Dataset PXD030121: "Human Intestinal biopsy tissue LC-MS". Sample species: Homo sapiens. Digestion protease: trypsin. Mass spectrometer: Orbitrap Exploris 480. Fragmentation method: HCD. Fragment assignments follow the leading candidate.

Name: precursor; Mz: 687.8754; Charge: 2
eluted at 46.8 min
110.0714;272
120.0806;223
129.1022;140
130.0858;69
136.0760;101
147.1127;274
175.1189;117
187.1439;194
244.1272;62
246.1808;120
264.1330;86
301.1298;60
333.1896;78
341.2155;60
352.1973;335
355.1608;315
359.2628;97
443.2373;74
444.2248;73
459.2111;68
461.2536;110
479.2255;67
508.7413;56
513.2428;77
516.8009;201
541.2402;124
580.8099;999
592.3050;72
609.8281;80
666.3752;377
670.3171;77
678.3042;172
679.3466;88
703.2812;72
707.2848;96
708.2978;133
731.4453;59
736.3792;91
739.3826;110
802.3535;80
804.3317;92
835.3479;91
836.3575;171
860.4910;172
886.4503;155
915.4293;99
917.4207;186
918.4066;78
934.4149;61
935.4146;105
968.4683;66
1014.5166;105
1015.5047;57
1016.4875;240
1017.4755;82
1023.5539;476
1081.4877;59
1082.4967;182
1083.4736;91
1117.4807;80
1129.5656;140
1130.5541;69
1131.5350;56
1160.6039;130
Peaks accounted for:
147.1127: y_1 +K
246.1808: y_2 +V
359.2628: y_3 +L
731.4453: y_6 +C(+57.02)IV
860.4910: y_7 +E
1023.5539: y_8 +Y
1160.6039: y_9 +H
580.8099: y_9++
352.1973: b_3 +TLH
804.3317: b_6 +YEC(+57.02)
917.4207: b_7 +I
459.2111: b_7++
1016.4875: b_8 +V
508.7413: b_8++
1129.5656: b_9 +L
129.1022: y_1-H2O
130.0858: y_1-NH3
187.1439: a_2
301.1298: int HY
110.0714: immonium H
136.0760: immonium Y
Ranking:
  TLHYEC(+57.02)IVLVK, very high, 99%
Calculated mass: 1373.7377 Da
Cleavages seen: 9 of 10
Taxon: Homo sapiens
Measured neutral mass: 1373.736 Da
Likely also present: QYFVQWC(+57.02)ADR (2+, m/z 686.81): y_1 175.1189, y_6 835.3479, y_7 934.4149, y_8 1081.4877, b_8 1083.4736